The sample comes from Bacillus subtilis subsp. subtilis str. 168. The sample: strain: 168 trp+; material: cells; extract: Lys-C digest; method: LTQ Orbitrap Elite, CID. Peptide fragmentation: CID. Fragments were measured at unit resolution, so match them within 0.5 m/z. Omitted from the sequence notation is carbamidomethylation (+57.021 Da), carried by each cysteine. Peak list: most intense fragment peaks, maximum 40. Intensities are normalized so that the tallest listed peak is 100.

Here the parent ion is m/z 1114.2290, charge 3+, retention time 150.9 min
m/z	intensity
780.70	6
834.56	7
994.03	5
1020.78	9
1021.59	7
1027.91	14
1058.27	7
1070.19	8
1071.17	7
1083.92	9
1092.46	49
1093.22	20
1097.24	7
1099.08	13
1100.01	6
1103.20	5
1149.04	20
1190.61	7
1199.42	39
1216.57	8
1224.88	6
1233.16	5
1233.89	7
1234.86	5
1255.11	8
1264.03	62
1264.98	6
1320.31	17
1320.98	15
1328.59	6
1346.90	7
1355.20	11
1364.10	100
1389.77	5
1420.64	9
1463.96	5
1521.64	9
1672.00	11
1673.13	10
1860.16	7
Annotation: 1027.91 y17²⁺ | 1092.46 y18²⁺ +E | 1149.04 y19²⁺ +I | 1199.42 y20²⁺ +T | 1264.03 y21²⁺ +E | 1320.31 y22²⁺ +L | 1364.10 y23²⁺ +S | 1420.64 y24²⁺ +I | 1463.96 y25²⁺ +S | 1521.64 y26²⁺ +D | 1255.11 y21-NH3²⁺ or y21-H2O²⁺
Sequences that fit: {"GNQDSISLETIEPFLFLSIDQENGNYRIK": 0.90}
Matched intensity: 59%; Organism: Bacillus subtilis; Order taken from the database: G1-Q3, P13-K29